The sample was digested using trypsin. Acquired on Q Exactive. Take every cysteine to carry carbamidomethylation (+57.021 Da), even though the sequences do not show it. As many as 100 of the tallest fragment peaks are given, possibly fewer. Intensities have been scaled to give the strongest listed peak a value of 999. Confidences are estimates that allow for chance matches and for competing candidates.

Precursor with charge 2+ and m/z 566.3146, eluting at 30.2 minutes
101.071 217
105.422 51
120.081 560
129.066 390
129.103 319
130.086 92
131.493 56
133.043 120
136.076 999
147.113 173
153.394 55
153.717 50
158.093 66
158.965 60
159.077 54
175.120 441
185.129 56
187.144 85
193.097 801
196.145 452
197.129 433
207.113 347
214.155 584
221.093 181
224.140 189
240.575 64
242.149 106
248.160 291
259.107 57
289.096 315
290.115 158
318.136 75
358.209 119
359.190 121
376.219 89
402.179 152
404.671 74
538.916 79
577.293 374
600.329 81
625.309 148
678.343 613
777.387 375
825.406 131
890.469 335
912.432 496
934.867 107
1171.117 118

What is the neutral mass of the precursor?
Multiplying (m/z − 1.00728) by 2 gives a neutral mass of 1130.615 Da.

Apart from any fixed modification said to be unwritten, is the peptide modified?
No reportable modification.

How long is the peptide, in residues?
Residue count: 9.

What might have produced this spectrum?
QIICQIQTK
Confidence: almost certain, 99%

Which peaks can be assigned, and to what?
147.113: y1+, 248.160: y2+, 376.219: y3+, 777.387: y6+, 890.469: y7+, 242.149: b2+, 129.103: y1-H2O+, 130.086: y1-NH3+, 358.209: y3-H2O+, 359.190: y3-NH3+, 600.329: y5-NH3+, 224.140: b2-H2O+, 625.309: b5-H2O+, 101.071: a1+, 214.155: a2+, 402.179: int(ICQ), 133.043: immonium C(cam)

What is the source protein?
Uncharacterized protein (TPE_1672, S6A8N8, Treponema pedis), residues 38 to 46.

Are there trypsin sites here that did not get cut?
Count: 0.

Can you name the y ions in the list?
y1, y2, y3, y6 and y7.